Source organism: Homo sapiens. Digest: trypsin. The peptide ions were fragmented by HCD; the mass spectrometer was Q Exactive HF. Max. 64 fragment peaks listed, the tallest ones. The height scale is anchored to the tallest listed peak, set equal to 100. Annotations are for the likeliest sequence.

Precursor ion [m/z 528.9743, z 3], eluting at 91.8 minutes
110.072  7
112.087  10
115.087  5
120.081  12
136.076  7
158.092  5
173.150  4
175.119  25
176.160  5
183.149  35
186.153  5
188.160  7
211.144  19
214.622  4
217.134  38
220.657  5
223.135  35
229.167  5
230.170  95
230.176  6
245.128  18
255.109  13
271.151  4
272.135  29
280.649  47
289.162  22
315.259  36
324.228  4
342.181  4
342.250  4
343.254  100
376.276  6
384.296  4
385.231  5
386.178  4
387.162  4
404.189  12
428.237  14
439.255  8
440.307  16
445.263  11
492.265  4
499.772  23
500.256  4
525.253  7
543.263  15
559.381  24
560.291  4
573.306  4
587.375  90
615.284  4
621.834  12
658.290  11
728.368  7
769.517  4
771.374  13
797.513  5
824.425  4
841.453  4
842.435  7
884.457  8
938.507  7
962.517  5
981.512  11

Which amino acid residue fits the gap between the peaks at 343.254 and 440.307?
With a residue mass of 97.053, proline (P) matches the gap of 97.053.

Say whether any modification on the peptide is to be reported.
Yes. The peptide carries the following: a TMT 6/10/11-plex tag on the N-terminus.

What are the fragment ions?
112.09 -> Imm-R-NH3, 120.08 -> Imm-F, 158.09 -> y1-NH3+, 175.12 -> y1+, 183.15 -> internal PI-CO, 211.14 -> internal PI, 214.62 -> y3-NH3++, 217.13 -> internal PF-CO, 223.14 -> y3++, 230.17 -> tag ion, 245.13 -> internal PF, 271.15 -> y2-H2O+, 272.14 -> y2-NH3+, 280.65 -> y4++, 289.16 -> y2+, 315.26 -> a1+, 324.23 -> internal PII, 342.18 -> internal PFP, 343.25 -> b1+, 386.18 -> internal DRN, 387.16 -> internal DDR, 428.24 -> y3-NH3+, 439.26 -> internal PIID, 440.31 -> b2+, 445.26 -> y3+, 499.77 -> y8++, 543.26 -> y4-NH3+, 559.38 -> a3+, 560.29 -> y4+, 573.31 -> y9++, 587.38 -> b3+, 621.83 -> y10++, 658.29 -> y5-NH3+, 769.52 -> a5+, 771.37 -> y6-NH3+, 797.51 -> b5+, 884.46 -> y7-NH3+, 981.51 -> y8-NH3+

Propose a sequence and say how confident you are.
[TMT6plex]-LPFPIIDDRNR (99%)

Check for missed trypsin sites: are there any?
Number missed: 1, directly after R9.